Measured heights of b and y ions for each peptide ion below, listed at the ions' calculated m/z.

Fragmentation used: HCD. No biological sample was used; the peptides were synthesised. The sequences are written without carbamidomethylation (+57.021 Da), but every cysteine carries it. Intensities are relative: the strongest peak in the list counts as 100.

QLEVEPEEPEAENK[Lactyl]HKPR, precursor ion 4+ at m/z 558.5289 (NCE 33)
175.119 13 y1
242.150 7 b2
269.166 1 y4^2
272.172 31 y2
369.224 2 y5^2
371.193 11 b3
400.267 11 y3
426.246 8 y6^2
426.558 49 y10^3
470.261 9 b4
490.767 8 y7^2
526.286 37 y8^2
537.326 9 y4
544.937 8 y13^3
590.807 23 y9^2
599.304 24 b5
639.333 100 y10^2
686.332 2 b17^3
696.356 3 b6
703.855 7 y11^2
737.442 4 y5
768.376 3 y12^2
816.902 6 y13^2
825.399 6 b7
851.485 8 y6
954.441 1 b8
980.527 6 y7
1051.564 9 y8
1180.607 4 y9
1277.660 3 y10

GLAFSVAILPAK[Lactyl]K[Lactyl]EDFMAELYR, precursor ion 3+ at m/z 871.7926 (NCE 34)
171.113 2 b2
175.119 9 y1
242.150 12 b3
326.177 4 y5^2
451.266 3 y3
787.382 20 y11^2
872.524 5 b9
969.577 100 b10
1040.614 59 b11
1573.757 10 y11
1644.794 9 y12

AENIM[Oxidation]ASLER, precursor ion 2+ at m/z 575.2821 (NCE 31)
175.119 9 y1
201.087 13 b2
304.162 3 y2
315.130 11 b3
361.679 1 y6^2
417.246 1 y3
418.221 3 y7^2
428.214 3 b4
475.242 2 y8^2
504.278 5 y4
539.763 1 y9^2
575.315 100 y5
722.350 18 y6
733.319 1 b7
835.434 5 y7
949.477 6 y8

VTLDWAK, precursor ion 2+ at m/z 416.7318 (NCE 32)
147.113 13 y1
201.123 37 b2
218.150 22 y2
314.207 1 b3
316.674 1 y5^2
367.198 4 y6^2
404.229 36 y3
429.234 1 b4
519.256 35 y4
615.314 1 b5
632.340 92 y5
686.351 3 b6
733.388 100 y6

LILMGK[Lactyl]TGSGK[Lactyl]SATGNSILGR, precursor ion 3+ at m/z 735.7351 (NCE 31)
175.119 40 y1
227.175 100 b2
232.140 43 y2
340.259 47 b3
345.224 50 y3
458.309 17 y4
471.300 1 b4
528.321 1 b5
545.341 21 y5
588.323 3 y11^2
659.383 23 y6
716.405 81 y7
728.438 14 b6
745.400 1 b14^2
817.453 89 y8
829.485 4 b7
830.932 6 b16^2
867.953 3 y17^2
874.448 3 b17^2
886.507 2 b8
888.490 52 y9
933.473 1 y18^2
973.539 4 b9
975.522 70 y10
987.532 2 b19^2
990.015 2 y19^2
1030.560 8 b10
1232.659 6 y12
1317.708 2 b12
1319.691 1 y13
1376.713 2 y14
1477.760 3 y15

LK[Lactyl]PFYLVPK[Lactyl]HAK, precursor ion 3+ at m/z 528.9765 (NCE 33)
147.113 23 y1
218.150 7 y2
314.207 17 b2
326.692 22 y5^2
355.209 15 y3
361.200 13 b5^2
555.325 7 y4
558.329 9 b4
652.378 100 y5
721.392 21 b5
834.476 14 b6
864.530 9 y7
1027.594 6 y8